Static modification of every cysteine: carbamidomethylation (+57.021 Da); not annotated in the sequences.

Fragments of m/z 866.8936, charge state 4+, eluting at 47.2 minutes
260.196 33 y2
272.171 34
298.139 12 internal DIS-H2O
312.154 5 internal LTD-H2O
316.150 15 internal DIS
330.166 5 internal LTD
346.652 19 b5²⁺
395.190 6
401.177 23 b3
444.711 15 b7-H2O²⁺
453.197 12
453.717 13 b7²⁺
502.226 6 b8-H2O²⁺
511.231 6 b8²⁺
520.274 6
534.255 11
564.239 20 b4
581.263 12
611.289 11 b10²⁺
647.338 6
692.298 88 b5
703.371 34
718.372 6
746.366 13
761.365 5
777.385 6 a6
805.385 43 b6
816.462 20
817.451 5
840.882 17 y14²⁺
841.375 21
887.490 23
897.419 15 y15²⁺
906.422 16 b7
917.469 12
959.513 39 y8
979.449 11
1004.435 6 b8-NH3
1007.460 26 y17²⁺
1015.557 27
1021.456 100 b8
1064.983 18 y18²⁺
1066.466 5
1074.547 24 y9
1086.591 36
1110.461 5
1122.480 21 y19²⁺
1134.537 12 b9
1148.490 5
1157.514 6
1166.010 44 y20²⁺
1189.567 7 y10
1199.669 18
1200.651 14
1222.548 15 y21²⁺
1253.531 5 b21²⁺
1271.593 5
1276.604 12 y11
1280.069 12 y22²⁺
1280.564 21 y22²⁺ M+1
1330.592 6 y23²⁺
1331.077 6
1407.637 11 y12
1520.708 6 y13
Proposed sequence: REDYQLTDISDDGYLCLMSDN(+0.98)GELREDLK
Probability correct: 0.99
Chemical formula: C144H226N38O57S2; Calculated monoisotopic mass: 3463.5395 Da; Mass error: +1.7 ppm; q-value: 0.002; Measured neutral mass: 3463.545 Da; Residues the ladder does not order: R1-D3, G13-Y14, G22-D27, L28-K29

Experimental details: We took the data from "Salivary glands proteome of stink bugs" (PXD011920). Experimental condition: material: salivary glands (mature females); extract: soluble protein, trypsin digest. Peptides were produced with trypsin as the protease. Spectra from Q Exactive Plus.